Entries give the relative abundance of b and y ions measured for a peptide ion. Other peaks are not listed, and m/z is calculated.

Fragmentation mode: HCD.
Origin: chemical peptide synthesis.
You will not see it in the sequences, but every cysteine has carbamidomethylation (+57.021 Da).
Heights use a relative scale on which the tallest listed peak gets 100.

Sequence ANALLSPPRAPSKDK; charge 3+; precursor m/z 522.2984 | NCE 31
[598.343 100] = y11^2
[541.801 77] = y10^2
[498.285 59] = y9^2
[690.404 50] = y13^2
[654.885 49] = y12^2
[186.087 47] = b2
[257.124 37] = b3
[995.563 14] = y9
[262.140 10] = y2
[1082.595 7] = y10
[370.208 6] = b4
[147.113 6] = y1
[898.510 5] = y8
[747.425 3] = y14^2
[1195.679 2] = y11
[574.320 2] = y5
[449.759 1] = y8^2
[483.293 1] = b5
[645.357 1] = y6
[390.235 1] = y3
[801.458 1] = y7
[477.267 1] = y4
[570.325 1] = b6

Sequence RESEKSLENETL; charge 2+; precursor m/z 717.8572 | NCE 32
[718.362 100] = y6
[652.310 35] = b11^2
[959.479 32] = b8
[601.786 32] = b10^2
[630.321 26] = b5
[502.226 18] = b4
[233.150 18] = y2
[830.437 15] = b7
[480.243 14] = b8^2
[537.265 11] = b9^2
[1202.565 11] = b10
[1073.522 10] = b9
[132.102 5] = y1
[286.151 4] = b2
[373.183 3] = b3
[476.235 2] = y4
[415.722 2] = b7^2
[362.192 2] = y3
[359.180 2] = b6^2
[933.489 1] = y8
[605.278 1] = y5

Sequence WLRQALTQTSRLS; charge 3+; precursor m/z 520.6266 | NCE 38
[563.315 100] = y5
[655.367 66] = b5
[691.373 58] = y6
[792.421 51] = y7
[462.267 40] = y4
[768.452 28] = b6
[687.397 23] = y12^2
[584.330 19] = b4
[456.272 17] = b3
[106.050 17] = y1
[630.855 12] = y11^2
[375.235 8] = y3
[219.134 5] = y2
[292.669 5] = b4^2
[435.253 4] = b7^2
[905.505 4] = y8
[300.171 4] = b2
[593.322 3] = b10^2
[671.373 3] = b11^2
[346.190 2] = y6^2

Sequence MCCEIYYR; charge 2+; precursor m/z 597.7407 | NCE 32
[903.403 100] = y6
[743.372 37] = y5
[501.246 36] = y3
[1063.434 33] = y7
[614.330 29] = y4
[292.078 25] = b2
[532.220 17] = y7^2
[175.119 13] = y1
[338.182 12] = y2
[452.109 4] = b3
[581.152 4] = b4
[452.205 3] = y6^2

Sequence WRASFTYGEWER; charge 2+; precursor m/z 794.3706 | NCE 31
[1245.553 100] = y10
[175.119 94] = y1
[1098.500 85] = b9
[490.241 54] = y3
[1413.622 42] = b11
[343.188 38] = b2
[1174.516 34] = y9
[940.416 28] = y7
[839.368 23] = y6
[1284.580 21] = b10
[676.305 19] = y5
[912.436 19] = b7
[1087.484 17] = y8
[701.331 15] = y11^2
[749.373 14] = b6
[969.458 14] = b8
[414.225 6] = b3
[648.325 6] = b5
[501.257 4] = b4
[707.315 4] = b11^2
[304.162 4] = y2
[642.793 4] = b10^2
[485.233 3] = b8^2
[549.754 3] = b9^2

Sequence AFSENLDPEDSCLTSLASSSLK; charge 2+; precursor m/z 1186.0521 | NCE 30
[1594.763 100] = y15
[777.341 35] = b7
[797.885 26] = y15^2
[1709.790 23] = y16
[521.293 23] = y5
[592.330 22] = y6
[662.314 22] = b6
[792.446 19] = y8
[893.494 17] = y9
[1253.641 13] = y12
[1166.609 11] = y11
[1006.578 7] = y10
[1368.667 7] = y13
[434.261 5] = y4
[705.414 5] = y7
[549.230 5] = b5
[347.229 5] = y3
[1003.437 4] = b9
[219.113 4] = b2
[147.113 3] = y1